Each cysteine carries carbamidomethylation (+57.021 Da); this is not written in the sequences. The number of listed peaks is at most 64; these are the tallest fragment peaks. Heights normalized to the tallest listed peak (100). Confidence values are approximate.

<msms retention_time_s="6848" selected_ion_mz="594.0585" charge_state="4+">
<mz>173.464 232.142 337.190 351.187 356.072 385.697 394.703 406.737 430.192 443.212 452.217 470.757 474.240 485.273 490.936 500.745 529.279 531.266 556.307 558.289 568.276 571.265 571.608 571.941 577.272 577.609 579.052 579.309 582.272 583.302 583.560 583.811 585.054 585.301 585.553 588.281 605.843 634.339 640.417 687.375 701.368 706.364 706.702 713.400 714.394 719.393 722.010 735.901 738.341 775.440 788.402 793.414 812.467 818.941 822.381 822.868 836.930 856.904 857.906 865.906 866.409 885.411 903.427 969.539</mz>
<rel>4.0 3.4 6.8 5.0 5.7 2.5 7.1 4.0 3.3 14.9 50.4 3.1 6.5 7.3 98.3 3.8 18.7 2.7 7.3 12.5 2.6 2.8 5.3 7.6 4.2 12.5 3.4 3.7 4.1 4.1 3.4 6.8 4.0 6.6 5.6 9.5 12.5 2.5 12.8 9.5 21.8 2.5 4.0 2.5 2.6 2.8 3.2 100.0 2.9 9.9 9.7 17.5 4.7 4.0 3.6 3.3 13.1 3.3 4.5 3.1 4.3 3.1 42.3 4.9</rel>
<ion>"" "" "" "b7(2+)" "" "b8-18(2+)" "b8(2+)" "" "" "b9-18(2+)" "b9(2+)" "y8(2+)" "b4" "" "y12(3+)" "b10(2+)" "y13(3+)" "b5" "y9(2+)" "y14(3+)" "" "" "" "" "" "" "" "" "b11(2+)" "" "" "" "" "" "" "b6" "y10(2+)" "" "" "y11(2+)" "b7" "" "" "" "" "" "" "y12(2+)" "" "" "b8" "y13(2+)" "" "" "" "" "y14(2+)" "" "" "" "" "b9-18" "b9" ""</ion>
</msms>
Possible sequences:
1) KMDVGGLSDPYVK[+43.0058]IHLMQNGK, 75%
2) KMDVGGLSDPYVKIHLMQNGK[+43.0058], 15%
Same sequence; the site is what is uncertain.

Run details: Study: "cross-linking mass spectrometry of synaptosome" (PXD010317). The biological material was derived from Mus musculus. Cross-linking mass spectrometry with the MS-cleavable cross-linker DSSO was used to map protein-protein interactions and complex architecture in synaptosome and microsome fractions from mouse hippocampus and cerebellum. Each preparation was fractionated by strong cation exchange and the later, higher-charged fractions were analysed by LC-MS. Recorded for this sample: run type: fraction series; strain: C57BL/6; material: cerebellum; extract: synaptosome fraction; treatment: DSSO cross-linking; fraction: SCX fraction 19. Proteolysis was carried out with trypsin. The spectra come from LTQ Orbitrap Elite, and fragmentation was by CID.